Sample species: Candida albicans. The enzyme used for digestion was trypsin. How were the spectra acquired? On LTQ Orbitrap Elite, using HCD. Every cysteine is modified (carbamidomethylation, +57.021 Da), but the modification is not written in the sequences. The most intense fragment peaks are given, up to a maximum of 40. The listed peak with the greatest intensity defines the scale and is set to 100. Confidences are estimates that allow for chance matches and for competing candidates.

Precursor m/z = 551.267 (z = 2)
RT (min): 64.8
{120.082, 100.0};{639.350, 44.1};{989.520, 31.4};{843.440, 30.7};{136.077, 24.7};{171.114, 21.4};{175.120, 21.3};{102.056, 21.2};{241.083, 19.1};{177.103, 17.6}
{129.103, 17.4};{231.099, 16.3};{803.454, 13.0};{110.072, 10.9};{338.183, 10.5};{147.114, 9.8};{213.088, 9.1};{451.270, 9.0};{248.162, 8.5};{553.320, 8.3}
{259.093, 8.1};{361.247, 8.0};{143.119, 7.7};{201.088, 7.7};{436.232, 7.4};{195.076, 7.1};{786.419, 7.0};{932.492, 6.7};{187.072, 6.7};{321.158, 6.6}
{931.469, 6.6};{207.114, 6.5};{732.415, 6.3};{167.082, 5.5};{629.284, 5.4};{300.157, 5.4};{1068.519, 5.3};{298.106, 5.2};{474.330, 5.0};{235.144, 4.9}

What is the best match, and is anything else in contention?
1. EEGFSTLYR: very strong, 99%

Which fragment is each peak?
102.056: a1, 120.082: Imm-F, 136.077: Imm-Y, 175.120: y1, 187.072: internal-EG, 231.099: a2, 241.083: b2-H2O, 259.093: b2, 298.106: b3-H2O, 321.158: y2-NH3, 338.183: y2, 451.270: y3, 639.350: y5, 786.419: y6, 843.440: y7
Further peaks fit a co-eluting peptide: IGEAEELLTK (2+), giving 147.114: y1, 171.114: b2, 248.162: y2, 300.157: b3, 361.247: y3, 474.330: y4, 629.284: b6, 732.415: y6, 803.454: y7, 989.520: y9